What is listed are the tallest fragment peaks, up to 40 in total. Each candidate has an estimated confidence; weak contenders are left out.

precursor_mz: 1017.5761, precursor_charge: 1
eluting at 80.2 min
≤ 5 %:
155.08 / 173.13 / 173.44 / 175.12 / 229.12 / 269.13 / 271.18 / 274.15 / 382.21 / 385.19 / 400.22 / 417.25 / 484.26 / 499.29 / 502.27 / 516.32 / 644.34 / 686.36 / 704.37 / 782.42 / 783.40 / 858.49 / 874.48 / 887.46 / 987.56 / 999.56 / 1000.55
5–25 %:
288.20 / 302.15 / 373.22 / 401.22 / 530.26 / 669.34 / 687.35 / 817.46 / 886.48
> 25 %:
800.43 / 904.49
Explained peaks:
| m/z | ion |
|---|---|
| 288.20 | y2 |
| 417.25 | y3 |
| 516.32 | y4 |
| 817.46 | y7 |
| 502.27 | b5 |
| 886.48 | b8 |
| 499.29 | y4-NH3 |
| 800.43 | y7-NH3 |
| 484.26 | b5-H2O |
| 173.13 | a2 |
| 858.49 | a8 |
| 999.56 | parent-H2O |
| 1000.55 | parent-NH3 |
| 302.15 | internal-PGF |
| 401.22 | internal-PGFV |
| 530.26 | internal-PGFVE |
| 686.36 | internal-PGFVER |
Sequence: SIPGFVERL
P(correct): 0.95
Chemical formula: C47H76N12O13; Intensity explained: 41%; Cleavages seen: 5 of 8; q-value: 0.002; Protein: Short transient receptor potential channel 4-associated protein (TRPC4AP, Q8TEL6); Observed mass: 1016.569 Da; Order taken from the database: S1-I2, P3-F5

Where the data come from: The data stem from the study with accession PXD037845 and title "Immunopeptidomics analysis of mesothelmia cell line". The specimen is from Homo sapiens. Undigested sample; no protease applied. Spectrometer: Orbitrap Fusion.